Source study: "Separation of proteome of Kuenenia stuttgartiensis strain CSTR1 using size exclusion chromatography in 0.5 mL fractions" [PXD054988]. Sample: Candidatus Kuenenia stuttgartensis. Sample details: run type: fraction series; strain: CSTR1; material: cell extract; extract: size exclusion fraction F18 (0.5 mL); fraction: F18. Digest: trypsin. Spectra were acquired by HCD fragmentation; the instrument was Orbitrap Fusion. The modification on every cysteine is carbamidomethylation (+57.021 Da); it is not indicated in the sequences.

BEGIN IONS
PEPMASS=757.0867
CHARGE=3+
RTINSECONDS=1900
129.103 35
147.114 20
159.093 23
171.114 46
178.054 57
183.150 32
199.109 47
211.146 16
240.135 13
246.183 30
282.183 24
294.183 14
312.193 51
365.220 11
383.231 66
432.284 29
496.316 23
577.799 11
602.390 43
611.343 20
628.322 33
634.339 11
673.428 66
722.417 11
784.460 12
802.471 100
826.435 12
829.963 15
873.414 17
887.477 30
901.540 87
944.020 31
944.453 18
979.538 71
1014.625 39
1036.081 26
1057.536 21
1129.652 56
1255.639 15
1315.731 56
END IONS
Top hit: TPIAIDSQKWDIVEAGLSVVK - near certain, 99%
PTMs: none; Bonds covered: 16 of 20; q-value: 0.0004; Protein match: 5-methyltetrahydrofolate:corrinoid/iron-sulfur protein co-methyltransferase (acsE, Q1PYX7); Location: 70-90; Measured neutral mass: 2268.238 Da
Fragment ions:
- y8, 802.471
- y9, 901.540
- y18 2+, 979.538
- y7, 673.428
- b4, 383.231
- y11, 1129.652
- y12, 1315.731
- b3, 312.193
- b2, 199.109
- a2, 171.114
- y6, 602.390
- y10, 1014.625
- y1-H2O, 129.103
- b11 2+, 628.322
- internal PI-CO, 183.150
- y17 2+, 944.020
- y2, 246.183
- y16 2+, 887.477
- y4, 432.284
- y19 2+, 1036.081
- internal PIA, 282.183
- b5, 496.316
- W immonium, 159.093
- y1, 147.114
- b6, 611.343
- internal PI, 211.146
- y15 2+, 829.963
- b11, 1255.639
- b3-H2O, 294.183
- b8, 826.435
- y8-H2O, 784.460
- y13 2+, 722.417
- b4-H2O, 365.220